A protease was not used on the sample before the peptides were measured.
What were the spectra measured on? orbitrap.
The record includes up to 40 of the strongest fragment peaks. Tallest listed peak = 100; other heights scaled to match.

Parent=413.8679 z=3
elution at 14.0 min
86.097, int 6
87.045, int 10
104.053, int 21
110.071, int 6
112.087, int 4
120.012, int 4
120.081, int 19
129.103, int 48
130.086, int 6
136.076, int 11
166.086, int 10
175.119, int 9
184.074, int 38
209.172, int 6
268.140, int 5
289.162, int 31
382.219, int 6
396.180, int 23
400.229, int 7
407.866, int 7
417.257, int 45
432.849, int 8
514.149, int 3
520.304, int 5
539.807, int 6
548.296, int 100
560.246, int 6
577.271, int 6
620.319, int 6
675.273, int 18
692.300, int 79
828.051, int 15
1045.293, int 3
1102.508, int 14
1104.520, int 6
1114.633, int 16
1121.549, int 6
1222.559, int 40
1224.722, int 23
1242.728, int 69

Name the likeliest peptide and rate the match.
{"QRYEDMKNR": "99%"}

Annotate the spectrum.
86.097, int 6 unknown
87.045, int 10 unknown
104.053, int 21 immonium M
110.071, int 6 unknown
112.087, int 4 immonium R-NH3
120.012, int 4 unknown
120.081, int 19 unknown
129.103, int 48 unknown
130.086, int 6 unknown
136.076, int 11 immonium Y
166.086, int 10 unknown
175.119, int 9 y1
184.074, int 38 unknown
209.172, int 6 unknown
268.140, int 5 b2-NH3
289.162, int 31 y2
382.219, int 6 unknown
396.180, int 23 unknown
400.229, int 7 y3-NH3
407.866, int 7 parent-H2O^3+
417.257, int 45 y3
432.849, int 8 unknown
514.149, int 3 unknown
520.304, int 5 unknown
539.807, int 6 unknown
548.296, int 100 y4
560.246, int 6 b4-NH3
577.271, int 6 b4
620.319, int 6 unknown
675.273, int 18 b5-NH3
692.300, int 79 b5
828.051, int 15 unknown
1045.293, int 3 unknown
1102.508, int 14 unknown
1104.520, int 6 unknown
1114.633, int 16 unknown
1121.549, int 6 unknown
1222.559, int 40 unknown
1224.722, int 23 unknown
1242.728, int 69 unknown

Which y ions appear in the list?
y1, y2, y3 and y4.

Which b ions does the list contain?
b4 and b5.